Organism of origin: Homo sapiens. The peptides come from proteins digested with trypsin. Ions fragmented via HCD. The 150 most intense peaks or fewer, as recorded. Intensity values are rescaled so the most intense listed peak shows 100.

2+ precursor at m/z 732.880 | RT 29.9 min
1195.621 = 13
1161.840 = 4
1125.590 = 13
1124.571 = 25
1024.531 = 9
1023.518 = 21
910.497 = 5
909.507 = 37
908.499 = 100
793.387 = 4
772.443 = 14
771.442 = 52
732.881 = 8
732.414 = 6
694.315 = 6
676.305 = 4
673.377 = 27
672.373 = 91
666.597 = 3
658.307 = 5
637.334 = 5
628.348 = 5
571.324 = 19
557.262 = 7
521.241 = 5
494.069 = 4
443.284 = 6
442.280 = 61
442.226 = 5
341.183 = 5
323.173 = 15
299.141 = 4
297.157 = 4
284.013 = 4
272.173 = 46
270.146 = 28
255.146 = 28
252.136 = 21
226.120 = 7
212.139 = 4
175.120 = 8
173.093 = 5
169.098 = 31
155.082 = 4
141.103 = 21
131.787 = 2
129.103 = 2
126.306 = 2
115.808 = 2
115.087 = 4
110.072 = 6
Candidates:
1) PATATN[+0.9840]HVTEGIPR - 99%
Modified residues: deamidation on N6
Backbone bonds with an ion: 11 of 13
Protein: TRAF-type zinc finger domain-containing protein 1 (TRAFD1, O14545)
Protein's organism: Homo sapiens
Observed mass: 1463.745 Da
Labelled peaks:
m/z 110.07: H immonium
m/z 141.10: a2
m/z 155.08: internal AT-H2O
m/z 169.10: b2
m/z 173.09: internal AT
m/z 175.12: y1
m/z 252.14: b3-H2O
m/z 255.15: y2-NH3
m/z 270.15: b3
m/z 272.17: y2
m/z 323.17: b4-H2O
m/z 341.18: b4
m/z 442.23: b5
m/z 442.28: y4
m/z 443.28: y4 isotope
m/z 557.26: b6
m/z 571.32: y5
m/z 672.37: y6
m/z 673.38: y6 isotope
m/z 676.31: b7-H2O
m/z 694.32: b7
m/z 732.88: precursor++
m/z 771.44: y7
m/z 772.44: y7 isotope
m/z 793.39: b8
m/z 908.50: y8
m/z 909.51: y8 isotope
m/z 1023.52: y9
m/z 1124.57: y10
m/z 1195.62: y11